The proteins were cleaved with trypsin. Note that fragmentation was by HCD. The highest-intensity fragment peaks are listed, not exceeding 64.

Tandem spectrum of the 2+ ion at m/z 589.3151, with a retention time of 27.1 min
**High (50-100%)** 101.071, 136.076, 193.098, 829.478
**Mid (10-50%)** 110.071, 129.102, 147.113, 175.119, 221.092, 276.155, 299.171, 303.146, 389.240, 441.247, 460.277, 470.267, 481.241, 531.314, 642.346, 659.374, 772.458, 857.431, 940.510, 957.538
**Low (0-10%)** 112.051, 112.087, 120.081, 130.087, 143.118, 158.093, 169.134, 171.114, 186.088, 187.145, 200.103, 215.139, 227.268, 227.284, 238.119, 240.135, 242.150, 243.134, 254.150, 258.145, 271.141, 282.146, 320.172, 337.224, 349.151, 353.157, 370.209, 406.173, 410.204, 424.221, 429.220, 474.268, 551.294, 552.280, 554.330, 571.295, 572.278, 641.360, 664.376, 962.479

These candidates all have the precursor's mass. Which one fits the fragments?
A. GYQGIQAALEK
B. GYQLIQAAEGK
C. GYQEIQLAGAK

A
Ion types: b and y; matched: 12 for A, 5 for B and 5 for C.

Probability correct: 99%
Peak annotations: Imm-Q (101.071), y1-H2O (129.102), y1-NH3 (130.087), Imm-Y (136.076), GI-CO internal (143.118), y1 (147.113), QG-CO internal (158.093), GI internal (171.114), QG internal (186.088), a2 (193.098), QA internal (200.103), LE-CO internal (215.139), b2 (221.092), IQ internal (242.150), LE internal (243.134), y2-H2O (258.145), QAA internal (271.141), y2 (276.155), QGI internal (299.171), b3 (349.151), GIQA internal (370.209), y3 (389.240), b4 (406.173), y4 (460.277), y9-H2O²⁺ (470.267), y5 (531.314), y6-H2O (641.360), y6-NH3 (642.346), y6 (659.374), y7 (772.458), y8 (829.478), y9-NH3 (940.510), y9 (957.538)